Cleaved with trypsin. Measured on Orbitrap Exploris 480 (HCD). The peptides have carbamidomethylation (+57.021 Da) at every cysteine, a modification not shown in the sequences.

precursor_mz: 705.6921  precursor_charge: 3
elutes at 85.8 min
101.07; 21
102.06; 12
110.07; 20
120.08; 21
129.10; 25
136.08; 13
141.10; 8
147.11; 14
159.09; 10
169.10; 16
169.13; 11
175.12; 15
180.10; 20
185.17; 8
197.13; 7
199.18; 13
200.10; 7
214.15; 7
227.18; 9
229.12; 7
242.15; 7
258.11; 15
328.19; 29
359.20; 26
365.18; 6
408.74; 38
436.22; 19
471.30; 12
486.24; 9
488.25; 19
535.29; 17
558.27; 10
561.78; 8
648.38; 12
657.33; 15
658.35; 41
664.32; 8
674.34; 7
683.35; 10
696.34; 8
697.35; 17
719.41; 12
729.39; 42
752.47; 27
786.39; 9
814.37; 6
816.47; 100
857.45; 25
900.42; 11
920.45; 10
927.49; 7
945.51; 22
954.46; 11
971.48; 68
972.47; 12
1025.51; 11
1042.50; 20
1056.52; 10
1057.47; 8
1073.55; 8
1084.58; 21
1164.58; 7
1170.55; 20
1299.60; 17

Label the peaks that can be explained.
imm(Q) = 101.07, imm(E) = 102.06, y1-H2O = 129.10, y1 = 147.11, imm(W) = 159.09, internal VAA = 242.15, y3 = 365.18, y8++ = 408.74, y4 = 436.22, b9++ = 486.24, y5 = 535.29, b5 = 558.27, y6 = 648.38, b6 = 657.33, y7 = 719.41, y8-CH4SO = 752.47, y8 = 816.47, b8 = 900.42, y9-H2O = 927.49, y9 = 945.51, b10 = 1042.50, y10-NH3 = 1056.52, y10 = 1073.55, b11 = 1170.55, b12 = 1299.60

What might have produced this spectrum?
DKAGWVENAAQEPALVAAM(+15.99)K (confidence 99%)

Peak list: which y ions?
y1, y3, y4, y5, y6, y7, y8, y9 and y10.